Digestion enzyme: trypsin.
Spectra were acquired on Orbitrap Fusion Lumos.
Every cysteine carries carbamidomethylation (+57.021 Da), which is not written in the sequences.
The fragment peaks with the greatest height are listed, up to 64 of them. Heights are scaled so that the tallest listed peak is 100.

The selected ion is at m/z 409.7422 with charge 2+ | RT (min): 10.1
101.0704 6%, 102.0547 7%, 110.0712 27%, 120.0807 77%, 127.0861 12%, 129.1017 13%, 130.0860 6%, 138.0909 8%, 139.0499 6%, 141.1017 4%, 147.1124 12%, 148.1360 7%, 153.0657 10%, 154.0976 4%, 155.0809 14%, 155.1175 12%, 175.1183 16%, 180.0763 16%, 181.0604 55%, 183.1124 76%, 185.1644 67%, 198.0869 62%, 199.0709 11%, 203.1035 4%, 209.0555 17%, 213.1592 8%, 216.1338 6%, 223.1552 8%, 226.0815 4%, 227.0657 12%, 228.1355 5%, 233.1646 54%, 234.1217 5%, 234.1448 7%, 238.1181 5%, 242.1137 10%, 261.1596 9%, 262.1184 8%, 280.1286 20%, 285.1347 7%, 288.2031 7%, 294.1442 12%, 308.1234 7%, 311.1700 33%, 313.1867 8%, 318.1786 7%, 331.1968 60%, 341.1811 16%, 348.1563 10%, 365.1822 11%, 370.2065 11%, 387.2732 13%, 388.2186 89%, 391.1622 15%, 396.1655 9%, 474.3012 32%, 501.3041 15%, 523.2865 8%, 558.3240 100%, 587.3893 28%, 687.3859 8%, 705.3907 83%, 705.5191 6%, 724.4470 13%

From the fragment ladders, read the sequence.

From precursor m/z 409.7422 and charge 2+, the neutral mass comes to 817.470 Da.

Reading the y ions from the C-terminus, with water plus a proton (19.018) as the start:
y1 147.1124: +128.0946 = K
y2 234.1448: +87.0324 = S
y3 331.1968: +97.0520 = P
y4 388.2186: +57.0218 = G
y5 501.3041: +113.0855 = L/I
y6 558.3240: +57.0199 = G
y7 705.3907: +147.0667 = F
MH+ minus the last y ion: 113.09 = L/I

The b series goes from the N-terminus, and its starting value is a proton (1.007):
b2 261.1596: +260.1523 = tentatively F + L/I, order unknown
b3 318.1786: +57.0190 = G

Assigned peptide IFGLGPSK, theoretical mass 817.470 Da. The steps do not tell L from I, so the letters chosen there are not shown by the ladders.

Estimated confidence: secure, 99%
Peak assignments:
147.1124: y1
234.1448: y2
331.1968: y3
388.2186: y4
501.3041: y5
558.3240: y6
705.3907: y7
261.1596: b2
318.1786: b3
129.1017: y1-H2O
130.0860: y1-NH3
216.1338: y2-H2O
313.1867: y3-H2O
370.2065: y4-H2O
687.3859: y7-H2O
233.1646: a2
127.0861: GP-CO internal
155.0809: GP internal
228.1355: GLG internal
242.1137: GPS internal
120.0807: imm(F)